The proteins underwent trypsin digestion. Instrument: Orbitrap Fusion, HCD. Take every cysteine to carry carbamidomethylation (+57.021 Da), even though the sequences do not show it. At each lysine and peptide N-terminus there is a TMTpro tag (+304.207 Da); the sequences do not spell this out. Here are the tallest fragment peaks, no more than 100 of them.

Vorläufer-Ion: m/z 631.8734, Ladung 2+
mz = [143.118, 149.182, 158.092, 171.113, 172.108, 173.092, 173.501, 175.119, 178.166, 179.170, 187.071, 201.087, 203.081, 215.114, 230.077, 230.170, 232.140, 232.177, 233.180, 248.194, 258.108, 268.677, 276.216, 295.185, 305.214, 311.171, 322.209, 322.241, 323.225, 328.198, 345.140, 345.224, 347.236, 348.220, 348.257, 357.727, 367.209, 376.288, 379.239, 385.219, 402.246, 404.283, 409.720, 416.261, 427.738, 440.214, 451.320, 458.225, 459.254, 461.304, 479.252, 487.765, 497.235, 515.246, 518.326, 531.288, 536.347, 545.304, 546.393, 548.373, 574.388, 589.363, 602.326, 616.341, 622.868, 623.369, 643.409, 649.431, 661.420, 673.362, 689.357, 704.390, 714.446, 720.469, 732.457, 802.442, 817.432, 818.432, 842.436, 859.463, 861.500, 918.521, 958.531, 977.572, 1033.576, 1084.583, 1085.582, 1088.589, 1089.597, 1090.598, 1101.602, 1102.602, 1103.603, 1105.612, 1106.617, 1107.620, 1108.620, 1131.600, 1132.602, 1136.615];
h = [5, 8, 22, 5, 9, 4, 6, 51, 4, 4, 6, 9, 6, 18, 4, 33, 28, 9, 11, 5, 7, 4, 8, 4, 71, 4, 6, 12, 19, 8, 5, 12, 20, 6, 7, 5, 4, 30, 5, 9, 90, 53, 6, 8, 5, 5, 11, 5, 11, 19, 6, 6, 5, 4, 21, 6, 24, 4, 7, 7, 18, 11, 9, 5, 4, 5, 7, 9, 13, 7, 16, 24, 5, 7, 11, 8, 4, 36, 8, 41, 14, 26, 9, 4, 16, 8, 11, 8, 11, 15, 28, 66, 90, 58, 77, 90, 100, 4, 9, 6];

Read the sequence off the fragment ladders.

The uncharged mass of the precursor at m/z 631.8734 (2+) is 1261.732 Da.

y ions in order from the C-terminus, measured from water plus a proton (19.018):
y1 175.119: +156.101 = R
y2 232.140: +57.021 = G
y3 345.224: +113.084 = L/I
y4 402.246: +57.022 = G
y5 531.288: +129.042 = E
y6 602.326: +71.038 = A
y7 689.357: +87.031 = S
y8 802.442: +113.085 = L/I
y9 859.463: +57.021 = G
Remaining mass between the last y ion and MH+: 403.28 = V with the terminal +304.21

From a start of one proton (1.007), the b ions read from the N-terminal end:
b1 404.283: +403.276 = V with the terminal +304.21
b2 461.304: +57.021 = G
b3 574.388: +113.084 = L/I
b4 661.420: +87.032 = S
b5 732.457: +71.037 = A
b6 861.500: +129.043 = E
b7 918.521: +57.021 = G
What is left from the last b ion to MH+ less water: 326.21 = residues left unassigned

Match: VGISAEGLGR, calculated mass 1261.731 Da. These steps cannot tell L from I.

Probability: 99%
Ions assigned: 175.119: y1; 232.140: y2; 345.224: y3; 402.246: y4; 531.288: y5; 602.326: y6; 689.357: y7; 802.442: y8; 859.463: y9; 404.283: b1; 461.304: b2; 574.388: b3; 661.420: b4; 732.457: b5; 861.500: b6; 918.521: b7; 158.092: y1-NH3; 215.114: y2-NH3; 328.198: y3-NH3; 385.219: y4-NH3; 842.436: y9-NH3; 643.409: b4-H2O; 714.446: b5-H2O; 376.288: a1; 546.393: a3; 622.868: precursor-H2O 2+; 258.108: int(AEG); 345.140: int(SAEG); 305.214: cleaved tag; 623.369: precursor-H2O 2+ M+1